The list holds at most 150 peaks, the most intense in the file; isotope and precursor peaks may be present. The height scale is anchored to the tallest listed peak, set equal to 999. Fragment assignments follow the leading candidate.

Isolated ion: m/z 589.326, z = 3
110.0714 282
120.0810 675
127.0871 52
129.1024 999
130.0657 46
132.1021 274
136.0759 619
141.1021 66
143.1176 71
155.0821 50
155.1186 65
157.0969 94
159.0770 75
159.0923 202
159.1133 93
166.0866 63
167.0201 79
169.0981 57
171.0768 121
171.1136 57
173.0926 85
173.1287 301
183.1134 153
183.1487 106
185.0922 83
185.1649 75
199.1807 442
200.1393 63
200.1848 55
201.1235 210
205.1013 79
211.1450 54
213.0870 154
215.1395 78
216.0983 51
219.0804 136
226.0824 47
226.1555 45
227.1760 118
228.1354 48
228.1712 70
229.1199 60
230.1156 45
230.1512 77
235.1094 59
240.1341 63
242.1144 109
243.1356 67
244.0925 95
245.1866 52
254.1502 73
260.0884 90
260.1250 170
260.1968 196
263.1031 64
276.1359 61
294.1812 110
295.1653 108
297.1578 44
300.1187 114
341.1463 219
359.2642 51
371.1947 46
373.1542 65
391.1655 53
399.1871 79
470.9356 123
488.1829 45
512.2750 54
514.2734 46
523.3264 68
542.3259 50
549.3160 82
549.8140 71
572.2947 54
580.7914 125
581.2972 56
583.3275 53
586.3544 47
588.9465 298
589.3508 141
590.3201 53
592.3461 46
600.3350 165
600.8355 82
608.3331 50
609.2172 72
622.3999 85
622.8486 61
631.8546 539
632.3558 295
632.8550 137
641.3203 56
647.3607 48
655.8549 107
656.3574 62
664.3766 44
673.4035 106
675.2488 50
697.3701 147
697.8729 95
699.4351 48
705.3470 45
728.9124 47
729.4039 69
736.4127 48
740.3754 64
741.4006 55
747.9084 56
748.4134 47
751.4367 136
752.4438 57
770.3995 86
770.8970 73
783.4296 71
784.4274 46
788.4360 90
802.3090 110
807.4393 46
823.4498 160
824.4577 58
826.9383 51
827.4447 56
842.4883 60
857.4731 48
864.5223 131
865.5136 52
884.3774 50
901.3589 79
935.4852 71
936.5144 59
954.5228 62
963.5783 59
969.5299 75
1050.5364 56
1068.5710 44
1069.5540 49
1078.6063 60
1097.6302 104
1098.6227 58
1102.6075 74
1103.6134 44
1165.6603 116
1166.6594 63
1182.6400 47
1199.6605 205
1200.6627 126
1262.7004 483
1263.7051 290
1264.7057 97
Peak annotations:
y1: 132.1021
y5: 592.3461
y7: 842.4883
y9: 1102.6075
y10: 1199.6605
y10^2: 600.3350
y13^2: 770.3995
y14^2: 826.9383
b2: 227.1760
y2-H2O: 228.1354
y2-NH3: 229.1199
y10-NH3: 1182.6400
y11-NH3^2: 655.8549
a2: 199.1807
precursor-H2O^3: 583.3275
int. PDQ: 341.1463
int. PPYHLK: 736.4127
imm H: 110.0714
imm F: 120.0810
imm Y: 136.0759
a2+i: 200.1848
y10^2+i: 600.8355
y11-NH3^2+i: 656.3574
y13^2+i: 770.8970
y14^2+i: 827.4447
y9+i: 1103.6134
y10+i: 1200.6627
Ranked matches:
#1 LLPDQPPYHLKAFNL, probability 0.90
Modifications: none
Molecular formula: C85H128N20O21
Bond coverage: 7 of 14
Order not shown by the fragments: P3-Q5, P7-Y8, H9-L10, K11-N14

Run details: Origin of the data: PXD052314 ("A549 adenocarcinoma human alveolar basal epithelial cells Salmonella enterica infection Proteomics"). The study's record names Escherichia coli and Homo sapiens. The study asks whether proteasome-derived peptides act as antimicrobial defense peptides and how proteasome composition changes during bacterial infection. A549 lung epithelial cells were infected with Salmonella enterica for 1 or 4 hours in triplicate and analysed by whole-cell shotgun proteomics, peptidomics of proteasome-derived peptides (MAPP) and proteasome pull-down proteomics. The peptides under study were measured in the absence of a protease digestion step. The instrument was Orbitrap Exploris 480, and the fragmentation method was HCD.